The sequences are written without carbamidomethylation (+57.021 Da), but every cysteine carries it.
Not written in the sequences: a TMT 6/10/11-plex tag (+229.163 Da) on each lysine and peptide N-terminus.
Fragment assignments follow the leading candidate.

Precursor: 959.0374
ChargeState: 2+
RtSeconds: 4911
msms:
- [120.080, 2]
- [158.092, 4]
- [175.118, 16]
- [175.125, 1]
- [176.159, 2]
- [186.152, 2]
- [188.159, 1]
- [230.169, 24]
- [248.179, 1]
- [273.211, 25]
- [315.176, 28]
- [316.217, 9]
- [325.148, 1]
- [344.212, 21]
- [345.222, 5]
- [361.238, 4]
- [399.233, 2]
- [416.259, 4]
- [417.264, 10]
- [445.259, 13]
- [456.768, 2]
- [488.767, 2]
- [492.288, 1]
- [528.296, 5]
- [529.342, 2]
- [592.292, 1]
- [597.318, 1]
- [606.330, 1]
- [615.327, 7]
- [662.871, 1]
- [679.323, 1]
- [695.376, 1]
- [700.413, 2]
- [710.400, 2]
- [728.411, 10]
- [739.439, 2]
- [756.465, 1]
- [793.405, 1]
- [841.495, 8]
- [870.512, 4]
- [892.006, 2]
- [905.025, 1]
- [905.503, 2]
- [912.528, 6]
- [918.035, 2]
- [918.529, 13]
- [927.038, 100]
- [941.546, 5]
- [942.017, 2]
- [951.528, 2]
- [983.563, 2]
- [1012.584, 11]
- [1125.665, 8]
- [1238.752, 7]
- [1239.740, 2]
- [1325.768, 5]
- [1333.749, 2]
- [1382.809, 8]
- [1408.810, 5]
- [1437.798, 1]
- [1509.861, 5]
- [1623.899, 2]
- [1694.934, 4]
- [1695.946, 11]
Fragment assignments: 175.118 [y1] | 345.222 [y3] | 416.259 [y4] | 529.342 [y5] | 756.465 [y7] | 870.512 [y8] | 941.546 [y9] | 1012.584 [y10] | 1125.665 [y11] | 1238.752 [y12] | 344.212 [b1] | 445.259 [b2] | 592.292 [b3] | 679.323 [b4] | 158.092 [y1-NH3] | 399.233 [y4-NH3] | 739.439 [y7-NH3] | 1408.810 [y14-CH4SO] | 1509.861 [y15-CH4SO] | 528.296 [b3-CH4SO] | 615.327 [b4-CH4SO] | 728.411 [b5-CH4SO] | 841.495 [b6-CH4SO] | 912.528 [b7-CH4SO] | 983.563 [b8-CH4SO] | 316.217 [a1] | 417.264 [a2] | 927.038 [precursor-CH4SO^2+] | 230.169 [cleaved tag]
Interpretation: NTM[Oxidation]SLLAANNLLAGLR, probability 99%
Modifications: oxidation on M3
Formula: C79[13C]4H146N23[15N]O25S
Monoisotopic mass: 1916.0716 Da
Precursor mass error: -5.9 ppm
Matched intensity: 67%
Backbone bonds with an ion: 13 of 15
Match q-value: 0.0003
Taxon: Mus musculus
Observed mass: 1916.060 Da

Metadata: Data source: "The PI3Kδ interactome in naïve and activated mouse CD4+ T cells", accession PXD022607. Sample: Mus musculus. Experimental condition: material: CD4+ T cell blasts; extract: streptavidin affinity purification; mixed: p110δ-AviTag vs control pull-down, unstimulated vs TCR-stimulated. The proteins had been digested by trypsin. Precursors were fragmented using HCD; instrument: Q Exactive Plus.